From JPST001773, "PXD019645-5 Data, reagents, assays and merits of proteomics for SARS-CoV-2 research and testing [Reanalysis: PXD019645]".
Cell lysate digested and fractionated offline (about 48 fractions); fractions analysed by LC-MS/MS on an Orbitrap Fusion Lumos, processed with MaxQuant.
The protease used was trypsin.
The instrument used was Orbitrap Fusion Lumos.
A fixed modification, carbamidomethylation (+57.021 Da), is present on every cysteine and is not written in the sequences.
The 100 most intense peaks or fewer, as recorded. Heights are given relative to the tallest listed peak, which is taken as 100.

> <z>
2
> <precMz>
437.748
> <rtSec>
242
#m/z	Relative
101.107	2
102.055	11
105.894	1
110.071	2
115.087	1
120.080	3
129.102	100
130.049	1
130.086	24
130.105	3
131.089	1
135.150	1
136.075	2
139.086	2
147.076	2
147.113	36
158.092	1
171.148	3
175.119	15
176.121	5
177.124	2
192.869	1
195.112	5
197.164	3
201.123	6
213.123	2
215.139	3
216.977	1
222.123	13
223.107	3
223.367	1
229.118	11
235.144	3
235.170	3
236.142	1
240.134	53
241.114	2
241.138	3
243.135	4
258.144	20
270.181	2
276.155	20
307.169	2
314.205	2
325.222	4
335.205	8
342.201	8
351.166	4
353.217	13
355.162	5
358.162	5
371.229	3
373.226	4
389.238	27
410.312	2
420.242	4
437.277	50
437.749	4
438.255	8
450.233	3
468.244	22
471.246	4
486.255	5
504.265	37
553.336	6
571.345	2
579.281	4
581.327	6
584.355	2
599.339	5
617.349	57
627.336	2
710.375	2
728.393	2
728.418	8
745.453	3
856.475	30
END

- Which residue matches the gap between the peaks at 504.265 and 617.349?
  The residue mass of leucine or isoleucine (L/I) is 113.084, which matches the gap of 113.084.

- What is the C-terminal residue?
  Lysine [K].

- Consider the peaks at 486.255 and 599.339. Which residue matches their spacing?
  Observed 113.084, residue mass 113.084, matched to leucine or isoleucine (L/I).

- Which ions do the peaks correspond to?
  147.113 y1 +K, 276.155 y2 +E, 389.238 y3 +L, 504.265 y4 +D, 617.349 y5 +I, 373.226 y6 2+ +K, 258.144 b2 +EK, 371.229 b3 +I, 486.255 b4 +D, 599.339 b5 +L, 129.102 y1-H2O, 130.086 y1-NH3, 728.418 y6-NH3, 240.134 b2-H2O, 241.114 b2-NH3, 353.217 b3-H2O, 468.244 b4-H2O, 581.327 b5-H2O, 710.375 b6-H2O, 102.055 a1, 571.345 a5, 437.749 prec 2+, 201.123 ID-CO internal, 215.139 LE-CO internal, 229.118 ID internal, 243.135 LE internal, 342.201 IDL internal, 358.162 DLE internal, 471.246 IDLE internal, 101.107 imm. K, 130.105 y1-H2O 13C, 131.089 y1-NH3 13C, 241.138 b2-H2O 13C

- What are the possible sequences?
  1. EKIDLEK, probability 99%